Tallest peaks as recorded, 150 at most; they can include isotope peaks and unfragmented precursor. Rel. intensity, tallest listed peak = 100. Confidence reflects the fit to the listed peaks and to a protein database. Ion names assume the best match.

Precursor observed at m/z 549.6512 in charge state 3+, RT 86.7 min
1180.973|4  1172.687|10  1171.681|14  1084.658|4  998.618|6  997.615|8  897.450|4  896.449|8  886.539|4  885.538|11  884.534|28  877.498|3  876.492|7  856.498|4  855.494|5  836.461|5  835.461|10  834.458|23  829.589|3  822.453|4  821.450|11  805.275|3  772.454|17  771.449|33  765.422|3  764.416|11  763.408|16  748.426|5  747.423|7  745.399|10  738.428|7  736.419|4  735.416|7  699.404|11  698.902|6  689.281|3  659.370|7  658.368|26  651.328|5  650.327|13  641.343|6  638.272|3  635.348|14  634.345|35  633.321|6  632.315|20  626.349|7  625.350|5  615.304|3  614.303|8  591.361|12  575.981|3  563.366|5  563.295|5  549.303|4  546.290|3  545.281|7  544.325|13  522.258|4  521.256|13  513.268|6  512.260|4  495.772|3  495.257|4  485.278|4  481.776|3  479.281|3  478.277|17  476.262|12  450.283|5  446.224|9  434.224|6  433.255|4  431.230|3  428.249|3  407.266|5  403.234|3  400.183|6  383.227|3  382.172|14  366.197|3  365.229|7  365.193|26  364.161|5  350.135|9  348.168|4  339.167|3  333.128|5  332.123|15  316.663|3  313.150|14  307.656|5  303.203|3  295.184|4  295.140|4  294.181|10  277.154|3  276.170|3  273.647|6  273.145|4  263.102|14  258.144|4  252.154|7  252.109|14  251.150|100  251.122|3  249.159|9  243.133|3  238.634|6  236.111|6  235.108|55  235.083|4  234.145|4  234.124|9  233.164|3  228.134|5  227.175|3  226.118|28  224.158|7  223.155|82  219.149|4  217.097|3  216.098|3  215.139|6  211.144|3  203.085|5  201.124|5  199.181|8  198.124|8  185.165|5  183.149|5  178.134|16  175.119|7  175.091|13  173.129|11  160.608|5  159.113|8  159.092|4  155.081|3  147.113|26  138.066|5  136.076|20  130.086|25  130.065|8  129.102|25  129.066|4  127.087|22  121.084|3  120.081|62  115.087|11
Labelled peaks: 147.11 is y1 +K, 294.18 is y2 +F, 407.27 is y3 +L, 544.33 is y4 +H, 658.37 is y5 +N, 771.45 is y6 +L, 884.53 is y7 +L, 997.62 is y8 +L, 1084.66 is y9 +S, 1171.68 is y10 +S, 698.90 is y12^2 +PQ, 251.15 is b2 +HL, 476.26 is b4 +PQ, 238.63 is b4^2, 563.30 is b5 +S, 650.33 is b6 +S, 763.41 is b7 +L, 876.49 is b8 +L, 129.10 is y1-18, 130.09 is y1-17, 276.17 is y2-18, 277.15 is y2-17, 641.34 is y5-17, 545.28 is b5-18, 273.15 is b5-18^2, 632.32 is b6-18, 316.66 is b6-18^2, 745.40 is b7-18, 223.16 is a2, 735.42 is a7, 173.13 is int. SL-28, 183.15 is int. LP-28, 198.12 is int. PQ-28, 199.18 is int. LL-28, 201.12 is int. SL, 211.14 is int. LP, 216.10 is int. QS, 226.12 is int. PQ, 227.18 is int. LL, 228.13 is int. LN, 252.11 is int. NH, 295.14 is int. PQS-18, 313.15 is int. PQS, 365.19 is int. LNH, 400.18 is int. PQSS, 478.28 is int. LLNH, 512.26 is int. NHLF, 513.27 is int. PQSSL, 626.35 is int. PQSSLL, 120.08 is immonium F, 121.08 is immonium F iso1, 224.16 is a2 iso1, 252.15 is b2 iso1, 295.18 is y2 iso1, 366.20 is int. LNH iso1, 479.28 is int. LLNH iso1, 546.29 is b5-18 iso1, 633.32 is b6-18 iso1, 651.33 is b6 iso1, 659.37 is y5 iso1, 736.42 is a7 iso1, 764.42 is b7 iso1, 765.42 is b7 iso2, 772.45 is y6 iso1, 877.50 is b8 iso1, 885.54 is y7 iso1, 886.54 is y7 iso2, 998.62 is y8 iso1, 1172.69 is y10 iso1
Interpretation: HLPQSSLLLNHLFK [99%]
Modified residues: none; Chemical formula: C77H123N21O19; Calculated monoisotopic mass: 1645.9304 Da; Share of listed intensity explained: 59%; Bond coverage: 11 of 13; Residues the ladder does not order: H1-L2, P3-Q4

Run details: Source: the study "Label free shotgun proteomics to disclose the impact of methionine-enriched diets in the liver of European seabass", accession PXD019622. Species sampled: Dicentrarchus labrax. Conditions of this sample: material: liver; time: 85 days of feeding. Digestion was done with trypsin. Instrument used: Q Exactive.